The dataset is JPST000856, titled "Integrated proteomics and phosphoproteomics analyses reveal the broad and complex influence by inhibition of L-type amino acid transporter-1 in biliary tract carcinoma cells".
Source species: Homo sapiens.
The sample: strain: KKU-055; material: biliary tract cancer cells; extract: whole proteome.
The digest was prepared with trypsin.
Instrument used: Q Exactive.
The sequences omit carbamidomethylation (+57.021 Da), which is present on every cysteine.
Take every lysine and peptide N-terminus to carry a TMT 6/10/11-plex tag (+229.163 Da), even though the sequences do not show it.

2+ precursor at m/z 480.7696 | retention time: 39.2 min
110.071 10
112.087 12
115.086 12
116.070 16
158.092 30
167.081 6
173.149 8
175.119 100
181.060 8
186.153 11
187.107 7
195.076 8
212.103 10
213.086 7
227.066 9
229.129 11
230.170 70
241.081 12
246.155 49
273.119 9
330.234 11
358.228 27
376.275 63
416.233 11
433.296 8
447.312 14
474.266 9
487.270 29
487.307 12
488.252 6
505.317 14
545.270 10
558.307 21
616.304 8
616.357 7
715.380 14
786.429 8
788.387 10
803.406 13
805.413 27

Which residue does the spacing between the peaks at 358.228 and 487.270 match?
The distance between the peaks is 129.042, which fits the residue mass of glutamine (Q) with deamidation, 129.043.

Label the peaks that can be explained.
175.119 → y1 +R
246.155 → y2 +A
474.266 → y4 +LD
358.228 → b2 +AG
487.270 → b3 +Q[Deamidated]
715.380 → b5 +LD
158.092 → y1-17
229.129 → y2-17
330.234 → a2
112.087 → R-17 immonium
230.170 → intact tag

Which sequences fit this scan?
AGQ[Deamidated]LDAR
Assignment confidence: 0.98

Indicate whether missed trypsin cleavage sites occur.
No site was missed.

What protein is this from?
Inositol 1,4,5-trisphosphate receptor-interacting protein (ITPRIP, Q8IWB1), residues 451 to 457.